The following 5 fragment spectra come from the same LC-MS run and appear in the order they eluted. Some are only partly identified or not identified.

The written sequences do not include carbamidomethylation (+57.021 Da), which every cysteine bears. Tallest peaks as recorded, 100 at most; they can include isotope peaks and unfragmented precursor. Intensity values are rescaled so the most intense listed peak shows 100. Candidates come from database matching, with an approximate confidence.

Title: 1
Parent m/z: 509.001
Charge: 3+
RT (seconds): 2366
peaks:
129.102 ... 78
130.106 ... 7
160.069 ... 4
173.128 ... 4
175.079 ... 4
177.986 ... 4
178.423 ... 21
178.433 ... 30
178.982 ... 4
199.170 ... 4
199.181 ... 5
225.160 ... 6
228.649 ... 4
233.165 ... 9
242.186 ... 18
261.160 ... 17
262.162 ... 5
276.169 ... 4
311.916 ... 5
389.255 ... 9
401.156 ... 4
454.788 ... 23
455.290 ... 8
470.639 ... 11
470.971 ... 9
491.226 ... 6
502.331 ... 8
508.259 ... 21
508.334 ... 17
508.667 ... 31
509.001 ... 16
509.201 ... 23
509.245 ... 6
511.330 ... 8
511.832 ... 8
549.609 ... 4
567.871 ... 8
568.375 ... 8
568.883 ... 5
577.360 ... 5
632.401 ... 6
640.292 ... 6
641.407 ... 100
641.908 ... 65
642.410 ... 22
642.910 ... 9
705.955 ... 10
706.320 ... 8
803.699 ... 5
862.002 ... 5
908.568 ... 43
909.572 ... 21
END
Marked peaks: 129.102: y1-H2O | 130.106: y1-H2O isotope | 225.160: b2-NH3 | 233.165: int(FI-CO) | 242.186: b2 | 261.160: int(FI) | 262.162: int(FI) isotope | 276.169: int(KF) | 389.255: b3 | 454.788: y8++ | 455.290: y8++ isotope | 470.639: y12+++ | 470.971: y12+++ isotope | 508.334: precursor+++ | 508.667: precursor+++ isotope | 509.001: precursor+++ 2nd isotope | 511.330: y9++ | 511.832: y9++ isotope | 567.871: y10++ | 568.375: y10++ isotope | 632.401: y11-H2O++ | 641.407: y11++ | 641.908: y11++ isotope | 642.410: y11++ 2nd isotope | 642.910: y11++ 3rd isotope | 908.568: y8 | 909.572: y8 isotope
Top hit: LKFIIPSPKRPVK picked at isotope +2
Probability correct: 0.90
Mods: none
Bond coverage: 5 of 12
Organism: Homo sapiens

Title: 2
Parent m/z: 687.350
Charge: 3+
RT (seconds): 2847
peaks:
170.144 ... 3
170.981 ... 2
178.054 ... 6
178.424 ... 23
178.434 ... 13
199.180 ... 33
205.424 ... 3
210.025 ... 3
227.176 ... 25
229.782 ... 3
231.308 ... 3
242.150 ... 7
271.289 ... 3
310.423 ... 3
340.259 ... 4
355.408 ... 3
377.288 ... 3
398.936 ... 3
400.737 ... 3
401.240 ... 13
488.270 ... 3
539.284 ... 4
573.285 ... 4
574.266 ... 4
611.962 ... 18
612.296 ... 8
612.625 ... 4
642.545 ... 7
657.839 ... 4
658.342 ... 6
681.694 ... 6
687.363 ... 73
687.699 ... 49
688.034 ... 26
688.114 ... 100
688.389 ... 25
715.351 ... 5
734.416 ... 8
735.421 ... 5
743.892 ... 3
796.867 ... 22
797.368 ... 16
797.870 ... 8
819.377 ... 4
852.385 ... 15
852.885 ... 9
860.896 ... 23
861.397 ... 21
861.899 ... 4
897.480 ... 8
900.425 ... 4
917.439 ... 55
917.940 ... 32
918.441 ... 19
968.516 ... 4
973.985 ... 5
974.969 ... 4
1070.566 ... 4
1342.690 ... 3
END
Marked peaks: 199.180: a2 | 227.176: b2 | 242.150: int(LQ) | 340.259: b3 | 574.266: y16+++ | 611.962: y17+++ | 612.296: y17+++ isotope | 657.839: y13++ | 658.342: y13++ isotope | 715.351: y14++ | 734.416: y7 | 735.421: y7 isotope | 796.867: y15++ | 797.368: y15++ isotope | 797.870: y15++ 2nd isotope | 852.385: y16-NH3++ | 852.885: y16-NH3++ isotope | 860.896: y16++ | 861.397: y16++ isotope | 861.899: y16++ 2nd isotope | 897.480: y8 | 917.439: y17++ | 917.940: y17++ isotope | 918.441: y17++ 2nd isotope | 968.516: y9 | 973.985: y18++
Top hit: LLLQM[Dioxidation]DSSATAYGSTVSKR
Probability correct: 0.90
Mods: dioxidation on M5
Bond coverage: 9 of 18
Organism: Homo sapiens

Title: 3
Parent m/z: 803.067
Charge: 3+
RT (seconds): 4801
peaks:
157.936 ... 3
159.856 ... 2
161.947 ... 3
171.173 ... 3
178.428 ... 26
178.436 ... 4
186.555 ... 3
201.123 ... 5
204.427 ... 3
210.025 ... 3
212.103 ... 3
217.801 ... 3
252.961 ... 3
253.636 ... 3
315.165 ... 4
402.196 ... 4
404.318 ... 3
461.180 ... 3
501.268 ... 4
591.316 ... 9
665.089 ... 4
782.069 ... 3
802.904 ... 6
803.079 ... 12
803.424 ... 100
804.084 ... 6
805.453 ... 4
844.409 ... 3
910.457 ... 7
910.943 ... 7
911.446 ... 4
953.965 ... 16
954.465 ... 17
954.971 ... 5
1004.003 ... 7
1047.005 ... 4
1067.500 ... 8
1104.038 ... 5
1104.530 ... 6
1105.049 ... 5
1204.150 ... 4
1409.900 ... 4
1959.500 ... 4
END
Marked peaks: 201.123: b2 | 315.165: b3 | 402.196: b4 | 501.268: b5 | 591.316: y5 | 805.453: y7 | 910.457: y15++ | 953.965: y16++ | 954.465: y16++ isotope | 954.971: y16++ 2nd isotope | 1047.005: y18++ | 1067.500: b10 | 1104.038: y19++
Top hit: VTNSVSSELQPYFQTLPVM[Oxidation]TK with a sodium ion in place of a proton (+21.982 Da) (unlocalised)
Probability correct: 0.40

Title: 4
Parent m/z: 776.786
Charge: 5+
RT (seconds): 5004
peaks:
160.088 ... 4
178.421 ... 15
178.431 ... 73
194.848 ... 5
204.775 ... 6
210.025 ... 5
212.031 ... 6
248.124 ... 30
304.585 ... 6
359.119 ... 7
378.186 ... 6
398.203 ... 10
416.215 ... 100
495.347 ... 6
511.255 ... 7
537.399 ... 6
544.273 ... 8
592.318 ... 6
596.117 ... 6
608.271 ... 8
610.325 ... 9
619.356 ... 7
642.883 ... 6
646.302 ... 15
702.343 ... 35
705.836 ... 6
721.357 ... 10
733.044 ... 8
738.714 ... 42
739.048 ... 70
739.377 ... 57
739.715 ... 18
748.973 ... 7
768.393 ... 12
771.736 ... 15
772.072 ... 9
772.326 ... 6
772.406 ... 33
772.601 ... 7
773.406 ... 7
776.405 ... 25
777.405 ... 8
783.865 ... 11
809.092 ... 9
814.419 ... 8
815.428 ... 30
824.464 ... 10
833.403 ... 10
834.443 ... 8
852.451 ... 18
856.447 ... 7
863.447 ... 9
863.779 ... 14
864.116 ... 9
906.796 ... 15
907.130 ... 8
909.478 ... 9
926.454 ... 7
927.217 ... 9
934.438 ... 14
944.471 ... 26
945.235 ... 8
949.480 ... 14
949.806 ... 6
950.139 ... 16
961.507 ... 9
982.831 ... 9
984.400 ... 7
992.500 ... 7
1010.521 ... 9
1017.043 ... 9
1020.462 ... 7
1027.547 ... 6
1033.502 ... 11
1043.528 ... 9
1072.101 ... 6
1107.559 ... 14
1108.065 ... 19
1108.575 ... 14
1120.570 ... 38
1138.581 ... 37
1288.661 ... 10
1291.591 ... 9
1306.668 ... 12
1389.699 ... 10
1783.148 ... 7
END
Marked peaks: 646.302: b12++ | 738.714: y18+++ | 739.048: y18+++ isotope | 739.377: y18+++ 2nd isotope | 739.715: y18+++ 3rd isotope | 771.736: y19+++ | 772.072: y19+++ isotope | 783.865: b14++ | 814.419: y20+++ | 833.403: b15++ | 856.447: y14++ | 863.447: y21+++ | 863.779: y21+++ isotope | 864.116: y21+++ 2nd isotope | 934.438: b9 | 949.480: y23+++ | 949.806: y23+++ isotope | 950.139: y23+++ 2nd isotope | 1020.462: b18++ | 1033.502: b10 | 1107.559: y18++ | 1108.065: y18++ isotope | 1108.575: y18++ 2nd isotope | 1291.591: b12
Top hit: SSNNPHSPIVEEFQVPYNKLQVIFKSDFSNEER picked at isotope +1
Probability correct: 0.75

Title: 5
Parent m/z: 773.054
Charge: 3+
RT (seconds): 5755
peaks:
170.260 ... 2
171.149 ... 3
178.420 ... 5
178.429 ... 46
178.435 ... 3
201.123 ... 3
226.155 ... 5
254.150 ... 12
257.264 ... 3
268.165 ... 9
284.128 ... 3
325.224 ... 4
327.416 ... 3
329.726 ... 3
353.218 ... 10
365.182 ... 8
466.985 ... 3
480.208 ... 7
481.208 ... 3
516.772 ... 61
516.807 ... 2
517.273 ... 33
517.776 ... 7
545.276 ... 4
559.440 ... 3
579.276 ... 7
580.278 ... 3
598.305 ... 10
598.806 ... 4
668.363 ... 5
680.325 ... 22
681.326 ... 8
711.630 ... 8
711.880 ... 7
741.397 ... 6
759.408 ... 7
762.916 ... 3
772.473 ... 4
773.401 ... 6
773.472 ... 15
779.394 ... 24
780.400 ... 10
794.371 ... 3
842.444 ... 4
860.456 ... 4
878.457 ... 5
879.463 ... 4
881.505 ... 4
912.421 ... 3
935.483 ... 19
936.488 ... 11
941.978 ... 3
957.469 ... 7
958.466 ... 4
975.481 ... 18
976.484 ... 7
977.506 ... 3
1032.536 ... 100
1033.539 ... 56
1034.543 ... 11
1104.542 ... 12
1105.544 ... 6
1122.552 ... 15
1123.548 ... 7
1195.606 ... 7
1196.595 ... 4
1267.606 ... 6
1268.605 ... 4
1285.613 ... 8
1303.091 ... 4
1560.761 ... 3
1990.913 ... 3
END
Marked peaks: 201.123: int(VT) | 254.150: int(PGV) | 268.165: b3-H2O | 353.218: int(PGVV) | 365.182: y2 | 480.208: y3 | 481.208: y3 isotope | 516.772: y9++ | 517.273: y9++ isotope | 517.776: y9++ 2nd isotope | 545.276: b5 | 579.276: y4 | 580.278: y4 isotope | 598.305: y10++ | 598.806: y10++ isotope | 680.325: y5 | 681.326: y5 isotope | 741.397: b7-H2O | 759.408: b7 | 779.394: y6 | 780.400: y6 isotope | 842.444: b8-H2O | 860.456: b8 | 878.457: y7 | 879.463: y7 isotope | 935.483: y8 | 936.488: y8 isotope | 957.469: b9-H2O | 958.466: b9-H2O isotope | 975.481: b9 | 976.484: b9 isotope | 1032.536: y9 | 1033.539: y9 isotope | 1034.543: y9 2nd isotope | 1104.542: b10-H2O | 1105.544: b10-H2O isotope | 1122.552: b10 | 1123.548: b10 isotope | 1195.606: y10 | 1267.606: b11-H2O | 1268.605: b11-H2O isotope | 1285.613: b11
Top hit: ATLVCTITDFYPGVVTVDW[Dioxidation]K
Probability correct: 0.90
Mods: dioxidation on W19
Bond coverage: 13 of 19

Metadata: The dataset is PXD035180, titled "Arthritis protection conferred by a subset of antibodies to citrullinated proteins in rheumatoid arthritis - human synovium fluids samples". The sample was taken from Homo sapiens. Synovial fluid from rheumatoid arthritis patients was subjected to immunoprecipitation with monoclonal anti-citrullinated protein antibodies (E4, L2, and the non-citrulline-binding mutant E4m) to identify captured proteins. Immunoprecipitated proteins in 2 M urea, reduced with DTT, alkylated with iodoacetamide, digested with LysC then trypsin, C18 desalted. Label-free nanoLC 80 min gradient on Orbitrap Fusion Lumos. Sample conditions: material: synovial fluid, immunoprecipitated; clinical group: rheumatoid arthritis. Protein digestion was performed with trypsin. Fragmentation was carried out by HCD, with Orbitrap Fusion Lumos as the instrument.